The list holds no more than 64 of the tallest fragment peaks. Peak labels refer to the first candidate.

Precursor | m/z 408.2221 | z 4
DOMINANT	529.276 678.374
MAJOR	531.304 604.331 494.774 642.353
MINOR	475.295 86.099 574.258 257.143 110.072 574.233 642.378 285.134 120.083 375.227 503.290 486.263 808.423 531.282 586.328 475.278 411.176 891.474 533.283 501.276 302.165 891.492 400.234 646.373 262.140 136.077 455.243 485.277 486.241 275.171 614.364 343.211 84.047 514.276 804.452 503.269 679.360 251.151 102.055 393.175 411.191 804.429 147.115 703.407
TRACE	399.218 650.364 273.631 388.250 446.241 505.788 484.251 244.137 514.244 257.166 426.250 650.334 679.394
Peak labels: b5 at 529.28, b13²⁺ at 678.37, y5 at 604.33, y9²⁺ at 494.77, b6 at 642.35, y4 at 475.30, imm(L/I) at 86.10, y9-NH3²⁺ at 486.26, b8-H2O at 808.42, y5-H2O at 586.33, y8 at 891.47, b4 at 400.23, b9-H2O²⁺ at 455.24, y2 at 275.17, a6 at 614.36, b3 at 343.21, y7 at 804.45, imm(E) at 102.06, y1 at 147.12, y6 at 703.41, y3 at 388.25, y8²⁺ at 446.24, b2 at 244.14
Assignment: RSVGELPSTVESLQK [0.99]
Modifications: none | Theoretical neutral mass: 1628.8733 Da | Error: -8.6 ppm | Matched intensity: 53% | Cleavages seen: 13 of 14 | Measured neutral mass: 1628.859 Da

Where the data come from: Sample from Homo sapiens. enzyme=trypsin. Instrument = TripleTOF 5600.